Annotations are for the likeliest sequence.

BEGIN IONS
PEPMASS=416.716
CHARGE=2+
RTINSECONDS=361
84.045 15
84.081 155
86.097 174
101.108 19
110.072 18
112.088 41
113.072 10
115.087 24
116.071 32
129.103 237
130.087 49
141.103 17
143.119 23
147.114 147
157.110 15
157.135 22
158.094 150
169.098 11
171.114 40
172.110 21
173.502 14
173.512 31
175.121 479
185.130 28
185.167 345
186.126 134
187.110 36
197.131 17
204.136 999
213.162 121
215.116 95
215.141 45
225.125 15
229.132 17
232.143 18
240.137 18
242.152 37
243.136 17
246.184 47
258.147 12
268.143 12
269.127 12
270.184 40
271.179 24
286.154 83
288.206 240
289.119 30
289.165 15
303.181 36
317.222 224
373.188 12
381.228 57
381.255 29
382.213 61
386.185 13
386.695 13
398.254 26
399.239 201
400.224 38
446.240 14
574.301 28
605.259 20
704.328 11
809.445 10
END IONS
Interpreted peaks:
  175.121 y1
  232.143 y2
  605.259 y5
  704.328 y6
  157.110 y1-H2O
  158.094 y1-NH3
  215.116 y2-NH3
  101.108 a1
  84.045 immonium E-H2O
  84.081 immonium K-NH3
  112.088 immonium R-NH3
Sequence: KVDEEGR
Certainty: 0.70
Competing matches: none close

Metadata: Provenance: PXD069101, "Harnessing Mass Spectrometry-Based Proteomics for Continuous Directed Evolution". The sample under study is from Saccharomyces cerevisiae. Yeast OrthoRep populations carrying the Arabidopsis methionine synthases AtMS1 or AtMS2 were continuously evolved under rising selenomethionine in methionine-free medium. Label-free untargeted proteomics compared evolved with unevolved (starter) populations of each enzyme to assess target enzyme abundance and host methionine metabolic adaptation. Conditions of this sample: method: nano C18 LC, Orbitrap Fusion DDA, label-free. The sample was digested using trypsin. Ion dissociation was performed by HCD.